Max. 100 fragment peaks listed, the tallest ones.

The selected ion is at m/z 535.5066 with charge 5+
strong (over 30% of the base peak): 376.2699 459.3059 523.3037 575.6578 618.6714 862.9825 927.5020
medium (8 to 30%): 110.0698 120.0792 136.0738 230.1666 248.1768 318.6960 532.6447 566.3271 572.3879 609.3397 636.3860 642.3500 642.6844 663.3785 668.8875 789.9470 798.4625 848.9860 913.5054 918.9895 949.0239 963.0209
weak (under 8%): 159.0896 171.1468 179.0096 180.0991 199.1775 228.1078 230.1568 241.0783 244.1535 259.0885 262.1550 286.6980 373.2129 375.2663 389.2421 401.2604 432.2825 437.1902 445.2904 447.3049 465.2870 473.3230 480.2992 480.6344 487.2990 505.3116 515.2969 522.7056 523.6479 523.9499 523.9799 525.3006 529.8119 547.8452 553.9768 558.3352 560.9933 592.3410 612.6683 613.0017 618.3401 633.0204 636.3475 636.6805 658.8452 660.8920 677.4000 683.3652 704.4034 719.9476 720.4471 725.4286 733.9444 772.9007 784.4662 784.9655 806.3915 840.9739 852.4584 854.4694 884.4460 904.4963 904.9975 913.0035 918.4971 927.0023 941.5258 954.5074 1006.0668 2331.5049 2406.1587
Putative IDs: {"[TMT6plex]-RTLQILRENLEEEAIIM[Oxidation]K[TMT6plex]": "99%"}
Elemental formula: C111[13C]8H207N29[15N]2O35S | Matched intensity: 64% | Bonds covered: 9 of 17 | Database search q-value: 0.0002 | Protein match: NADH dehydrogenase [ubiquinone] 1 alpha subcomplex subunit 13 (Ndufa13, Q9ERS2) | Protein positions: 82-99 | Organism: Mus musculus | Neutral mass: 2672.497 Da
What each peak is:
| m/z | ion |
|---|---|
| 618.6714 | b13+++ |
| 927.5020 | b13++ |
| 459.3059 | y2-CH4SO |
| 523.3037 | y2 |
| 376.2699 | y1 |
| 575.6578 | b12+++ |
| 862.9825 | b12++ |
| 963.0209 | b14++ |
| 532.6447 | b11+++ |
| 230.1666 | intact tag |
| 572.3879 | y3-CH4SO |
| 642.6844 | b14+++ M+1 |
| 798.4625 | b11++ |
| 642.3500 | b14+++ |
| 636.3860 | y3 |
| 918.9895 | b13-NH3++ |
| 789.9470 | b11-NH3++ |
| 668.8875 | b9-NH3++ |
| 318.6960 | y3++ |
| 854.4694 | b12-NH3++ |
| 230.1568 | y2-CH4SO++ |
| 286.6980 | y3-CH4SO++ |
| 725.4286 | b10-NH3++ |
| 259.0885 | internal EE |
| 677.4000 | b9++ |
| 733.9444 | b10++ |
| 918.4971 | b13-H2O++ |
| 522.7056 | precursor-CH4SO^5 |
| 262.1550 | y2++ |
| 241.0783 | internal EE-H2O |
| 954.5074 | b14-NH3++ |

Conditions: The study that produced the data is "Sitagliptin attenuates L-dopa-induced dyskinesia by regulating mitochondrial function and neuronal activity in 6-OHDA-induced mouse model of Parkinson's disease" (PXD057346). The origin of the sample is Mus musculus. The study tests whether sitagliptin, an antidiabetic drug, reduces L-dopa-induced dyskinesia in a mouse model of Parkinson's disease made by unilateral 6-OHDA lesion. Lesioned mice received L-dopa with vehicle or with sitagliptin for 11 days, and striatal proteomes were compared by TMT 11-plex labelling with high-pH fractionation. Digested with trypsin. Instrument: Orbitrap Exploris 240 (fragmentation by HCD).